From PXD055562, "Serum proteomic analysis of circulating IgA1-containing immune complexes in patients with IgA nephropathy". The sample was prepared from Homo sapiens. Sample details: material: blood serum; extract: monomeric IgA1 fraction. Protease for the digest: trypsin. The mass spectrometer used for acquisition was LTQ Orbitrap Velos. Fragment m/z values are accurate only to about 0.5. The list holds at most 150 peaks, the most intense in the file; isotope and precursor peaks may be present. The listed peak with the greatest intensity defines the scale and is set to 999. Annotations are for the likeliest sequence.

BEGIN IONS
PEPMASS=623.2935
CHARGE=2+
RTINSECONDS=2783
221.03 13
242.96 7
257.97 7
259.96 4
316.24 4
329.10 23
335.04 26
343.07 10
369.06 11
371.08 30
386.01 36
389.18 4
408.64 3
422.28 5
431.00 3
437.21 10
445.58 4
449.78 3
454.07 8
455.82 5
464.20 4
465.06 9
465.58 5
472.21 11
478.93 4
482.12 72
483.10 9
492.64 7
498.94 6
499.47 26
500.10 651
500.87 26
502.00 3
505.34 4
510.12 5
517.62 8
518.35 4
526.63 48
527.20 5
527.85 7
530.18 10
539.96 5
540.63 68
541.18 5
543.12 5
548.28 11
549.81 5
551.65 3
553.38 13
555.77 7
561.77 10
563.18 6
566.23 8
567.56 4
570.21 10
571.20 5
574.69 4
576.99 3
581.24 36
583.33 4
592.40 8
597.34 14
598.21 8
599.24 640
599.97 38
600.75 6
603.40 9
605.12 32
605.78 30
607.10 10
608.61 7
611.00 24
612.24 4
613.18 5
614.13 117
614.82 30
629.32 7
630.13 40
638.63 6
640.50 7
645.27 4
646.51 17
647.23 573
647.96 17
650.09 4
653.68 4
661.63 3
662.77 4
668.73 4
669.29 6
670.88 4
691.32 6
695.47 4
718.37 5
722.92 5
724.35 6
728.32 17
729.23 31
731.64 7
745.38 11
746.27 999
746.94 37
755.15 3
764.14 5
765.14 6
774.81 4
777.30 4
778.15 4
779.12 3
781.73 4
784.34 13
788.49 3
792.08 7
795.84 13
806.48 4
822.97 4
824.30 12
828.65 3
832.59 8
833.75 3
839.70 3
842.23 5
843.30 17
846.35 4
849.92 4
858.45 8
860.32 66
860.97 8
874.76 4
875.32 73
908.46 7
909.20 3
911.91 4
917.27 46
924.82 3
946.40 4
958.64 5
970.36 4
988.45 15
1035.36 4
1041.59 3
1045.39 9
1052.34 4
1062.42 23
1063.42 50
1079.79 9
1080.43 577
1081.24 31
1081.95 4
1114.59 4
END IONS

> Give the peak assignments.
mz,ion
329.10,y2+ +YF
386.01,y3+ +G
647.23,y5+ +FN
746.27,y6+ +V
875.32,y7+ +E
371.08,b4+
599.24,b6+ +EV
860.32,b8+ +FN
917.27,b9+ +G
1080.43,b10+ +Y
630.13,y5-NH3+
581.24,b6-H2O+
1062.42,b10-H2O+
1063.42,b10-NH3+
500.10,y4+ or b5+
614.13,precursor-H2O++
1081.24,b10+ M+1

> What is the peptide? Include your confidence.
AGELEVFNGYF (confidence 99%)

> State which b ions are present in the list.
b4, b6, b8, b9 and b10.

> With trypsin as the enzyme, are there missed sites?
None present.

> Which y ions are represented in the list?
y2, y3, y5, y6 and y7.